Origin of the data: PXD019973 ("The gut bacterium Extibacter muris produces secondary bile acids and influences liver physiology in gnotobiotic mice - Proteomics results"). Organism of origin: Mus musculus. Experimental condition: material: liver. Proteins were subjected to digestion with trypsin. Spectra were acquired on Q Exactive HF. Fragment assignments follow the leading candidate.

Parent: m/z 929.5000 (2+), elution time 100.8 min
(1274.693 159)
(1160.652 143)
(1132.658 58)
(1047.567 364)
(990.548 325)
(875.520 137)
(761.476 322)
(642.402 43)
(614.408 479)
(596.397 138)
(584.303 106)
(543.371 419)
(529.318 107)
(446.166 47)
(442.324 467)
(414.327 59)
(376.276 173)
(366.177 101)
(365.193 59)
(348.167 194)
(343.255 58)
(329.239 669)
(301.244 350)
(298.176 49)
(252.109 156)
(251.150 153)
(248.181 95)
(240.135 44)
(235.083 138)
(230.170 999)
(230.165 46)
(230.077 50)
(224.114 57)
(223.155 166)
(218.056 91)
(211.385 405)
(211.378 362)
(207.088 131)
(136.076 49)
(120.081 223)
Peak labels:
ion	m/z
imm. F	120.081
internal HL-28	223.155
internal NH-28	224.114
internal ND	230.077
intact tag	230.170
internal HL	251.150
internal NH	252.109
a_1	301.244
b_1	329.239
internal LNH	365.193
internal HLD	366.177
a_2	414.327
b_2	442.324
b_3	543.371
y_5	584.303
b_4-18	596.397
b_4	614.408
b_5	761.476
b_6	875.520
b_7	990.548
b_8	1047.567
a_9	1132.658
b_9	1160.652
b_10	1274.693
First choice: [+229.1629]-VITAFNDGLNHLDSL
Reliability: near certain, 99%
Close rivals: n/a
Mods: a TMT 6/10/11-plex tag on the N-terminus
Molecular formula: C80[13C]4H133N20[15N]O26
Mass error: +1.0 ppm
Share of listed intensity explained: 75%
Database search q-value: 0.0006
Observed mass: 1856.985 Da
Termini: one end was not made by the enzyme
Stretches of unproven order: H11-L15